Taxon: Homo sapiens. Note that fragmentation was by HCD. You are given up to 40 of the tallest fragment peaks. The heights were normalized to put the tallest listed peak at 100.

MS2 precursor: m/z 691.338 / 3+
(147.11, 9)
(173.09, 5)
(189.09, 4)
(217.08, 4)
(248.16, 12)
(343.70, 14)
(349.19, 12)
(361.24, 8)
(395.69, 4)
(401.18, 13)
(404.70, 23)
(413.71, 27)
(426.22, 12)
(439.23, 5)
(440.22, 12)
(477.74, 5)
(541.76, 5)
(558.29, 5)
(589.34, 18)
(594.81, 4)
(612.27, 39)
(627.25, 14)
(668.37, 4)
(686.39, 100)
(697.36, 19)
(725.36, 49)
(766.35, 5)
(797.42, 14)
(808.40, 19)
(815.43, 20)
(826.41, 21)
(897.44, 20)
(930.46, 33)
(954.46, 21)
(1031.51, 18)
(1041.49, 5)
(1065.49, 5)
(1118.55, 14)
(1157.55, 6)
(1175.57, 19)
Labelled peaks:
ion	m/z
y1 +K	147.11
y2 +T	248.16
y3 +L	361.24
y5 +PM	589.34
y6 +P	686.39
y6++	343.70
y7 +E	815.43
y8 +D	930.46
y9 +T	1031.51
y10 +S	1118.55
y11 +G	1175.57
b3 +ERD	401.18
b6 +PGG	612.27
b7 +I	725.36
b8 +T	826.41
b8++	413.71
b9 +A	897.44
b10 +G	954.46
b10++	477.74
b11 +S	1041.49
y6-H2O	668.37
y7-H2O	797.42
y11-H2O	1157.55
b8-H2O	808.40
b8-H2O++	404.70
b9-H2O++	440.22
a7	697.36
internal-TA	173.09
internal-ST	189.09
internal-TD	217.08
internal-PPML	439.23
Ranking:
#1 ERDPGGITAGSTDEPPMLTK (prob. 98%)
Calculated monoisotopic mass: 2070.9892 Da | Matched intensity: 90% | Backbone bonds with an ion: 14 of 19 | Species: Homo sapiens